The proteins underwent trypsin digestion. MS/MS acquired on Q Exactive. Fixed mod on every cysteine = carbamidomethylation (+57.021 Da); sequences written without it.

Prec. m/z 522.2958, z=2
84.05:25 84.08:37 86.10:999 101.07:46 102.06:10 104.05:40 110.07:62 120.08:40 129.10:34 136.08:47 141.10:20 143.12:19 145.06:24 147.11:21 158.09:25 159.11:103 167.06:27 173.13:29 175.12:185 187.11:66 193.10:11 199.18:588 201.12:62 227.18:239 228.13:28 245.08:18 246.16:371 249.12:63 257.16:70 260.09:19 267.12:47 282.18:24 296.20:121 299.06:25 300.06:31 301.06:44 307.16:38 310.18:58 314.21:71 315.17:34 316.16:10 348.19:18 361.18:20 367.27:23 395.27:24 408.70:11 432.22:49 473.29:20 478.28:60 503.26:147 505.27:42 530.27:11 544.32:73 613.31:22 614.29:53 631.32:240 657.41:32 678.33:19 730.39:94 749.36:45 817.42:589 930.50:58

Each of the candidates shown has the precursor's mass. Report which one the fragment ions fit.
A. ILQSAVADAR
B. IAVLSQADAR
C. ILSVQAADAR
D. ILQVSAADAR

C

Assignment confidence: 0.99
Ion assignments:
- immonium L/I, 86.10
- y8, 817.42
- a2, 199.18
- y2, 246.16
- y6, 631.32
- b2, 227.18
- y1, 175.12
- y5, 503.26
- b3-H2O, 296.20
- int SV-CO, 159.11
- y7, 730.39
- b3, 314.21
- int SV, 187.11
- int LS, 201.12
- y9, 930.50
- y6-NH3, 614.29
- y4, 432.22
- immonium Q, 101.07
- y6-H2O++, 307.16
- int SVQ, 315.17
- int LS-CO, 173.13
- int VQ, 228.13
- y1-NH3, 158.09
- immonium Q-NH3, 84.05
- b4-H2O, 395.27
- y6-H2O, 613.31
- y3, 361.18
- y6++, 316.16